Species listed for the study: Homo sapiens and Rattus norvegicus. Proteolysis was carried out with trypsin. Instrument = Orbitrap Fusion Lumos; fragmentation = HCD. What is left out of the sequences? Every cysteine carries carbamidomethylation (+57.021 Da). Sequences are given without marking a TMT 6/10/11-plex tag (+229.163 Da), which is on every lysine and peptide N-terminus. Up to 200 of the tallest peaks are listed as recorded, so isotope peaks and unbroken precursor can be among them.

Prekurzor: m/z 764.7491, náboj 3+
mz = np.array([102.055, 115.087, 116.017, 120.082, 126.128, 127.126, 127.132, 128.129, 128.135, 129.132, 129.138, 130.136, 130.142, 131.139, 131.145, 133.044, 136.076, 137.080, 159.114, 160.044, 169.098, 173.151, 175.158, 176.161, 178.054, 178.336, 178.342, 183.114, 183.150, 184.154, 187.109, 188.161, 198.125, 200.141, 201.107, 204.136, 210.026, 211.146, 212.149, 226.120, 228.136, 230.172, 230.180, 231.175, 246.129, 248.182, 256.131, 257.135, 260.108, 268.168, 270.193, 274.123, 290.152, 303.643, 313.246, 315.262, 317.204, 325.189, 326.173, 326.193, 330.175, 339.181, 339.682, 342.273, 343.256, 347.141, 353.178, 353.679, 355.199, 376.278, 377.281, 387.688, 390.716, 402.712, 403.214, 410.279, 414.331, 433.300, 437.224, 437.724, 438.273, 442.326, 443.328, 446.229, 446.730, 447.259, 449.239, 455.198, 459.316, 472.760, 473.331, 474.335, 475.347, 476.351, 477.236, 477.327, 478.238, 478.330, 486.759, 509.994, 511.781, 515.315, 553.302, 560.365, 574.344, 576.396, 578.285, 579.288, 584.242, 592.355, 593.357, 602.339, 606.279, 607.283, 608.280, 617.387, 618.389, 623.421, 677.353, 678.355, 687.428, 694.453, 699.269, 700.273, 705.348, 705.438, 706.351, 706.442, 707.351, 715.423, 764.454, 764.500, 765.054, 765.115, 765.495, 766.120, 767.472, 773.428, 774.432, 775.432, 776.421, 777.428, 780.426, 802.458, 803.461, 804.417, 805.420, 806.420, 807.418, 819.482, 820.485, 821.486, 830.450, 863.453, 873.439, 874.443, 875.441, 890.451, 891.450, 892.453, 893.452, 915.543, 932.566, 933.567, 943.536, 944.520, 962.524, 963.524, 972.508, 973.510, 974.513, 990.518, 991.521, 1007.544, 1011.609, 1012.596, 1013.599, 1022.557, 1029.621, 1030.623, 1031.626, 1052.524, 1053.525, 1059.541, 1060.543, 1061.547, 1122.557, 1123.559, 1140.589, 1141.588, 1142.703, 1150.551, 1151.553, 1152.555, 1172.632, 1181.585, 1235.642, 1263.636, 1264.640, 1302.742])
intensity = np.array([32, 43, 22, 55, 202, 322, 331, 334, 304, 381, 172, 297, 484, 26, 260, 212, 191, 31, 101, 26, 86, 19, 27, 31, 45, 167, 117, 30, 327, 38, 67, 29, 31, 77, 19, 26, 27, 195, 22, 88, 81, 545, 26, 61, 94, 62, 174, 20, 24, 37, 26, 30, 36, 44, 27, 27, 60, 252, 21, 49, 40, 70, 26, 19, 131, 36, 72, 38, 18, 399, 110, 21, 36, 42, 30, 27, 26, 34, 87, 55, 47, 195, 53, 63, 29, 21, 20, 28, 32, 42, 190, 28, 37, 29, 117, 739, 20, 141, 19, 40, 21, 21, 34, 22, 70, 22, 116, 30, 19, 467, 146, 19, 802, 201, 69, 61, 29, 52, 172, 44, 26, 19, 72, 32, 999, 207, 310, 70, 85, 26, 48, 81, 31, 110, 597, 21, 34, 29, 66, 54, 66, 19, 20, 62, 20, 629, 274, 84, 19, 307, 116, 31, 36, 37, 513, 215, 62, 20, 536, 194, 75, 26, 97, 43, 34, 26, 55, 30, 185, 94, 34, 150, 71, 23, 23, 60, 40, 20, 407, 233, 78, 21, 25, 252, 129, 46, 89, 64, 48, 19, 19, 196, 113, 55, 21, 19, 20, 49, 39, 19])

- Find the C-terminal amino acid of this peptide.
  That is lysine (K).

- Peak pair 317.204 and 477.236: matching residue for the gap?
  It works out to 160.032, which fits cysteine (C) with carbamidomethylation (residue mass 160.031).

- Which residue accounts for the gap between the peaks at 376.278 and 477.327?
  Here the gap is 101.049, a match for threonine (T) with its residue mass of 101.048.

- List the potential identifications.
  SCEVVSVCLPLNLDTK
Conf.: firm
Competing matches: none in contention

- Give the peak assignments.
  - 705.348: b4
- 606.279: b3
- 477.327: y2
- 804.417: b5
- 230.172: tag ion
- 891.450: b6
- 873.439: b6-H2O
- 130.142: reporter ion
- 592.355: y3
- 1029.621: y7
- 376.278: y1
- 129.132: reporter ion
- 128.129: reporter ion
- 127.132: reporter ion
- 183.150: int. LP-CO
- 127.126: reporter ion
- 706.351: b4 iso1
- 819.482: y5
- 128.135: reporter ion
- 130.136: reporter ion
- 805.420: b5 iso1
- 131.145: reporter ion
- 325.189: int. PLN
- 1030.623: y7 iso1
- 874.443: b6-H2O iso1
- 133.044: C(cam) immonium
- 705.438: y4
- 126.128: reporter ion
- 607.283: b3 iso1
- 1150.551: b8
- 211.146: int. LP
- 892.453: b6 iso1
- 972.508: b7-H2O
- 677.353: a4
- 129.138: reporter ion
- 990.518: b7
- 593.357: y3 iso1
- 478.330: y2 iso1
- 477.236: b2
- 578.285: a3
- 820.485: y5 iso1
- 1151.553: b8 iso1
- 377.281: y1 iso1
- 159.114: int. VS-CO
- 932.566: y6
- 246.129: int. CL-CO
- 973.510: b7-H2O iso1
- 1122.557: a8
- 169.098: int. VS-H2O
- 707.351: b4 iso2
- 806.420: b5 iso2
- 228.136: int. LN
- 1031.626: y7 iso2
- 200.141: int. LN-CO
- 893.452: b6 iso2
- 991.521: b7 iso1
- 706.442: y4 iso1
- 574.344: y3-H2O
- 608.280: b3 iso2
- 187.109: int. VS
- 776.421: a5
- 1123.559: a8 iso1
- 802.458: y5-NH3
- 875.441: b6-H2O iso2
- 231.175: tag ion iso1
- 1012.596: y7-NH3
- 317.204: b1
- 1152.555: b8 iso2
- 962.524: a7
- 1263.636: b9
- 326.193: int. PLN iso1
- 438.273: int. LPLN
- 678.355: a4 iso1
- 933.567: y6 iso1
- 1013.599: y7-NH3 iso1
- 1264.640: b9 iso1
- 184.154: int. LP-CO iso1
- 863.453: a6
- 347.141: int. SVC
- 553.302: int. PLNLD
- 974.513: b7-H2O iso2
- 459.316: y2-H2O
- 102.055: E immonium
- 821.486: y5 iso2
- 579.288: a3 iso1
- 274.123: int. CL
- 963.524: a7 iso1
- 687.428: y4-H2O
- 131.139: reporter ion
- 915.543: y6-NH3
- 260.108: int. VC
- 1011.609: y7-H2O
- 212.149: int. LP iso1
- 515.315: y7 2+
- 449.239: a2
- 1235.642: a9
- 803.461: y5-NH3 iso1
- 478.238: b2 iso1
- 777.428: a5 iso1
- 1302.742: y9
- 807.418: b5 iso3
- 1142.703: y8